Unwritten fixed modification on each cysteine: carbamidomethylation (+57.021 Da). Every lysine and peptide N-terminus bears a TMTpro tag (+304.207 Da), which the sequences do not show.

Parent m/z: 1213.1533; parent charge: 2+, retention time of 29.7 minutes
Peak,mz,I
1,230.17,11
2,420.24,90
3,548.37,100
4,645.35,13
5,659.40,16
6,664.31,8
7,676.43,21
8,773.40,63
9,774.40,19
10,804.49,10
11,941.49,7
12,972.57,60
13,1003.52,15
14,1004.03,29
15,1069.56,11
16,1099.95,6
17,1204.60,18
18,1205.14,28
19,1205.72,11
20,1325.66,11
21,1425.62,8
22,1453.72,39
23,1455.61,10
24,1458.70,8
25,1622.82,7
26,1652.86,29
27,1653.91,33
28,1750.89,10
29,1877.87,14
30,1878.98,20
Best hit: DPQQPAQQQQPAQQPK
Confidence in the match: 0.99
Modified residues: only the fixed ones; Formula: C92[13C]14H171N27[15N]4O33; Theoretical neutral mass: 2424.3007 Da; Share of listed intensity explained: 67%; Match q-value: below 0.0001; Protein: Cyclin-K (CCNK, O75909); Residues: 306-321; Observed mass: 2424.292 Da; Stretches of unproven order: P2-Q3, P5-A6, P11-A12, P15-K16
Peaks accounted for:
548.37 y2
676.43 y3
804.49 y4
972.57 y6
1652.86 y12
1003.52 y15(2+)
420.24 b1
645.35 b3
773.40 b4
941.49 b6
1069.56 b7
1325.66 b9
1453.72 b10
659.40 y3-NH3

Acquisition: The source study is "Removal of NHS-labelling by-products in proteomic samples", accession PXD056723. The study covers Homo sapiens and Bos taurus. Digestion of the proteins employed trypsin. Run on Orbitrap Ascend, fragmented with HCD.